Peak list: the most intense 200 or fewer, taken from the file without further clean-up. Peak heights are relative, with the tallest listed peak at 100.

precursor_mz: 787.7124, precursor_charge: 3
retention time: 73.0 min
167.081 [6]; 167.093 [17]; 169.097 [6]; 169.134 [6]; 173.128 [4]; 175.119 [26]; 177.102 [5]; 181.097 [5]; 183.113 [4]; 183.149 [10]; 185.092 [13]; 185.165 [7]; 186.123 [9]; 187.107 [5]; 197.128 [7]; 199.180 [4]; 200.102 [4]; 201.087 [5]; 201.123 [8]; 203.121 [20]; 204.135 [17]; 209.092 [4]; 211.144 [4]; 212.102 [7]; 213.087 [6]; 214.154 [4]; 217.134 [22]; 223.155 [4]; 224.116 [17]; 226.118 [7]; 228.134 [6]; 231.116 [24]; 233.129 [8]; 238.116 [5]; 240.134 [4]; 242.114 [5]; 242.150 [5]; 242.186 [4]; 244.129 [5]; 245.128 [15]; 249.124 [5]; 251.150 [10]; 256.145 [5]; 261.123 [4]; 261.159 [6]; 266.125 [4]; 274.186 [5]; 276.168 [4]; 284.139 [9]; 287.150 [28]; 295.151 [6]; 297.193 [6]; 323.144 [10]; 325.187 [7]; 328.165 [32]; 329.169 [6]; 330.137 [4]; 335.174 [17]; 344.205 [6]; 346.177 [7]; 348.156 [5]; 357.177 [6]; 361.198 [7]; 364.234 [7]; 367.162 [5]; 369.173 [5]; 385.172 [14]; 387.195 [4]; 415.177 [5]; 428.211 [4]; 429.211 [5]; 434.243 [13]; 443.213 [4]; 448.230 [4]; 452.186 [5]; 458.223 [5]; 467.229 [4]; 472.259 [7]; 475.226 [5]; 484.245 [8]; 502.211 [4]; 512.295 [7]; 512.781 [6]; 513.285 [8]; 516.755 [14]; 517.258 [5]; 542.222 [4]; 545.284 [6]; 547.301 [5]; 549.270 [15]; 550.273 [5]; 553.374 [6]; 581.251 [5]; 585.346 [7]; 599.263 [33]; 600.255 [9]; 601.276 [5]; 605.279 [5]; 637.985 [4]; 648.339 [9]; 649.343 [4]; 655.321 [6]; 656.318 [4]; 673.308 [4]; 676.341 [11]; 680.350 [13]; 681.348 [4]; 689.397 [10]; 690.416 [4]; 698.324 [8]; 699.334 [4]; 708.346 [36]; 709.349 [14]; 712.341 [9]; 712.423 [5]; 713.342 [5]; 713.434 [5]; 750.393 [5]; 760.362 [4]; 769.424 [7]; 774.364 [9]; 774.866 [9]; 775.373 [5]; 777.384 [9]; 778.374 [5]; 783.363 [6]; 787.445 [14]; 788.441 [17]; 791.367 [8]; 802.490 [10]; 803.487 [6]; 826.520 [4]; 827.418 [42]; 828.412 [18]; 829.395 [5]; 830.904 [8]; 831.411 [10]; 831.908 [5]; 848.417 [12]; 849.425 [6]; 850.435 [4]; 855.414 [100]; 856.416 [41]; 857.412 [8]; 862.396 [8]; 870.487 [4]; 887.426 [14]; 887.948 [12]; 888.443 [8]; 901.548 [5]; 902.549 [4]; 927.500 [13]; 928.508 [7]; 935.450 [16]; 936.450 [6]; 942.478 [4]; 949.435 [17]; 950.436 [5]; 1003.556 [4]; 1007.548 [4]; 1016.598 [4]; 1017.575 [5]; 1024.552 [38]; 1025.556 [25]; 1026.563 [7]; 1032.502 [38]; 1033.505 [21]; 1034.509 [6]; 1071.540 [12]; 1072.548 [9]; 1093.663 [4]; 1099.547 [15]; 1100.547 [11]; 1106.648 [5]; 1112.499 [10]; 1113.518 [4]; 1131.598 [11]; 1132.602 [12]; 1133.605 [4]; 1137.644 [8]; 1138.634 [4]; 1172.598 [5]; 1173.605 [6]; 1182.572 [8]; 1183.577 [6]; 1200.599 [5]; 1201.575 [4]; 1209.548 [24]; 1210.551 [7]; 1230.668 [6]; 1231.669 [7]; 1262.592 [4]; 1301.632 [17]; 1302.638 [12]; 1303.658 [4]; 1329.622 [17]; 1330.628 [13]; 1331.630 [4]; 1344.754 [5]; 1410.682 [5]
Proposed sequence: [Carbamidomethyl]-FRPSYFPFTEPSAEVDVMGK
Est. probability: 0.60
Neutral mass: 2360.115 Da
Peak identities: 204.135 (y2 +GK), 335.174 (y3 +M), 434.243 (y4 +V), 549.270 (y5 +D), 648.339 (y6 +V), 777.384 (y7 +E), 848.417 (y8 +A), 935.450 (y9 +S), 1032.502 (y10 +P), 516.755 (y10++), 1262.592 (y12 +TE), 361.198 (b2 +[Carbamidomethyl]-FR), 545.284 (b4 +PS), 708.346 (b5 +Y), 855.414 (b6 +F), 428.211 (b6++), 1329.622 (b10), 186.123 (y2-H2O), 187.107 (y2-NH3), 1182.572 (b9-H2O), 177.102 (a1), 680.350 (a5), 827.418 (a6), 1301.632 (a10), 328.165 (internal PFT-H2O), 346.177 (internal PFT), 348.156 (internal PSY), 385.172 (internal EPSA), 443.213 (internal EVDV), 599.263 (internal PSAEVD), 329.169 (internal PFT-H2O iso1), 517.258 (y10++ iso1), 550.273 (y5 iso1), 649.343 (y6 iso1), 681.348 (a5 iso1), 709.349 (b5 iso1), 849.425 (y8 iso1), 850.435 (y8 iso2), 856.416 (b6 iso1), 857.412 (b6 iso2), 936.450 (y9 iso1), 1033.505 (y10 iso1), 1034.509 (y10 iso2), 1183.577 (b9-H2O iso1), 1302.638 (a10 iso1), 1330.628 (b10 iso1), 1331.630 (b10 iso2)

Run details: The biological material was derived from Escherichia coli. The digesting enzyme was trypsin. Spectra were acquired by HCD fragmentation; the instrument was Q Exactive.